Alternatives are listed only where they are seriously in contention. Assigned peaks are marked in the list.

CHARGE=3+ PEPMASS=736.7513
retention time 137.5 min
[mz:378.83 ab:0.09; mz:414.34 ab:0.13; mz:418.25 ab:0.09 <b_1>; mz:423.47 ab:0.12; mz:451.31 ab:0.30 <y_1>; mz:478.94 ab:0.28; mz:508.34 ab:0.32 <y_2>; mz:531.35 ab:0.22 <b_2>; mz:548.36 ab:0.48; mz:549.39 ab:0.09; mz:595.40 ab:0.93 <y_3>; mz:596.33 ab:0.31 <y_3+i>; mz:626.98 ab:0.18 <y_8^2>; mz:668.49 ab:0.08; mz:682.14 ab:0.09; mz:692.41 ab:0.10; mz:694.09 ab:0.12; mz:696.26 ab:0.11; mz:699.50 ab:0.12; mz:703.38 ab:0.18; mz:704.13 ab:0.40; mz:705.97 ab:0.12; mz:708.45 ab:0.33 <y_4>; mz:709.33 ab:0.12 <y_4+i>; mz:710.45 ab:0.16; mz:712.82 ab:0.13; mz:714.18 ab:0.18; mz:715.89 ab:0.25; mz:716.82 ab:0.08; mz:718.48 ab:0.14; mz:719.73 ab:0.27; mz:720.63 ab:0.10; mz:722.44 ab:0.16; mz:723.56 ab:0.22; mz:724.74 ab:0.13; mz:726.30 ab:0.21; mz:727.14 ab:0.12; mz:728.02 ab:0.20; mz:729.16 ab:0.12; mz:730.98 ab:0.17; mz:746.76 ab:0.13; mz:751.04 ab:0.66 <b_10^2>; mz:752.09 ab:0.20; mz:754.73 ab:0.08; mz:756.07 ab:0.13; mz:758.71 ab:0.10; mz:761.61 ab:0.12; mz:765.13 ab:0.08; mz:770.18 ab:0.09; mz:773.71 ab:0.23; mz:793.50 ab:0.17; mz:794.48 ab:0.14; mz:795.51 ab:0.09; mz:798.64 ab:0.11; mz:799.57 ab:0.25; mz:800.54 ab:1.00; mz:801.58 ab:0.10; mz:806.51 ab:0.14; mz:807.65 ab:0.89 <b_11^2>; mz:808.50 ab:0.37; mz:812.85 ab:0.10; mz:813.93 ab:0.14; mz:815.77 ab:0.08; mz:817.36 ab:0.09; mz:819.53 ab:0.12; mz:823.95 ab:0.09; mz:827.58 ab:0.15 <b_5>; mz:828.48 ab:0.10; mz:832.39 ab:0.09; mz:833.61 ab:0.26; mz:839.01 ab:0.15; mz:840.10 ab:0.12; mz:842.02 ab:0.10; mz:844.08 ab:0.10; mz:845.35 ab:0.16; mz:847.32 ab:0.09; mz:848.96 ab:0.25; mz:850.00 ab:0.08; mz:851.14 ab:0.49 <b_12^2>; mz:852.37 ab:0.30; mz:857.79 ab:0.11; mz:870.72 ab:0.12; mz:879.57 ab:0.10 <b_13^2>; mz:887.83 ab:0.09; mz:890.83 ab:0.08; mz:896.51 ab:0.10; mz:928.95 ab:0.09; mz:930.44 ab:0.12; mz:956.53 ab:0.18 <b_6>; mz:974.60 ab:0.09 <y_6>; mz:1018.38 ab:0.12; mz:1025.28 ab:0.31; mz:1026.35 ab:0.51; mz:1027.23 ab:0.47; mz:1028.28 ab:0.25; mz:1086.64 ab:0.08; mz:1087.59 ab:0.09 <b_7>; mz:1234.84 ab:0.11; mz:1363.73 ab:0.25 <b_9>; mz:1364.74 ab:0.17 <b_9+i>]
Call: (tmtpro)-LLPQAEMFEHLSGK(tmtpro)
Match confidence: 99%
Next best: none in contention
Molecular formula: C88[13C]14H164N20[15N]4O27S; Theoretical neutral mass: 2207.2270 Da; Backbone bonds with an ion: 11 of 13

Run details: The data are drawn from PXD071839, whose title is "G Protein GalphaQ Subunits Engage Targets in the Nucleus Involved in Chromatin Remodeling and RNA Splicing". Species: Homo sapiens. Sample details: strain: HEK293A; material: cells; extract: streptavidin pulldown of biotinylated proteins; multiplexed conditions: Galphaq(Q209L)-TurboID, Galphaq(wild type)-TurboID, TurboID-CaaX control. The proteins had been digested by trypsin. Instrument and fragmentation method: Orbitrap Fusion, CID. MS2 resolution: low (0.5 m/z tolerance).